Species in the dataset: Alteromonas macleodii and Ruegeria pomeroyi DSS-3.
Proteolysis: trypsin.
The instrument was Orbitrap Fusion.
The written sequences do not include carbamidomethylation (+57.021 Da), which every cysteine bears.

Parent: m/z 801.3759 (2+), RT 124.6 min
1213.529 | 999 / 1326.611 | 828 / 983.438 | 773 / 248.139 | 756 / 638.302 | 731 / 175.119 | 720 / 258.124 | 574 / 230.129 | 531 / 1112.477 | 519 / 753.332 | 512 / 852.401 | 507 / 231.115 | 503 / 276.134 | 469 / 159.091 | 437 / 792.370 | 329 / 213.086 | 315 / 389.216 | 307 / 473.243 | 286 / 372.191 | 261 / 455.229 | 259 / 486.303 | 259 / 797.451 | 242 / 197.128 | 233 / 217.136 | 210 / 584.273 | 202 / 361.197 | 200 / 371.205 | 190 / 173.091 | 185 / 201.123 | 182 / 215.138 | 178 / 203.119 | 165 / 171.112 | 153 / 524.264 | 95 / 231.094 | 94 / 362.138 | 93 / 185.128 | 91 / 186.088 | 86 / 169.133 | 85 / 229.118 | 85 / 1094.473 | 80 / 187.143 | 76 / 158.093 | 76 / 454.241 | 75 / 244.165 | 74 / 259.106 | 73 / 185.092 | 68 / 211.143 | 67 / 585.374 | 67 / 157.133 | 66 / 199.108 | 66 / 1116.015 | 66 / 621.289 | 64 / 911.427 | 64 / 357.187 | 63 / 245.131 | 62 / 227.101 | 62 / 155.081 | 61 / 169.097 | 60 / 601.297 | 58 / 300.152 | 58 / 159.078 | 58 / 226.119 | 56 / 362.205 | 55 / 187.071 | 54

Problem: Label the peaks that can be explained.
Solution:
  175.119 y1+ +R
  361.197 y2+ +W
  524.264 y3+ +Y
  638.302 y4+ +N
  753.332 y5+ +D
  852.401 y6+ +V
  983.438 y7+ +M
  1112.477 y8+ +E
  1213.529 y9+ +T
  1326.611 y10+ +L
  276.134 b2+ +QF
  389.216 b3+ +L
  158.093 y1-NH3+
  1094.473 y8-H2O+
  258.124 b2-H2O+
  259.106 b2-NH3+
  371.205 b3-H2O+
  372.191 b3-NH3+
  473.243 b4-NH3+
  601.297 b5-H2O+
  248.139 a2+
  792.370 p-H2O++
  187.143 int LT-CO
  197.128 int LT-H2O
  203.119 int MV-CO
  215.138 int LT
  231.115 int MV
  362.138 int TEM
  362.205 int FLT
  159.091 immonium W

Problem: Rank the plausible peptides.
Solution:
1) QFLTEMVDNYWR (confident)

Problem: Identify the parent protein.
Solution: AAA+ ATPase domain-containing protein (SPOA0124, Q5LLA2, Ruegeria pomeroyi), residues 76 to 87.

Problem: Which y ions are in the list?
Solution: y1, y2, y3, y4, y5, y6, y7, y8, y9 and y10.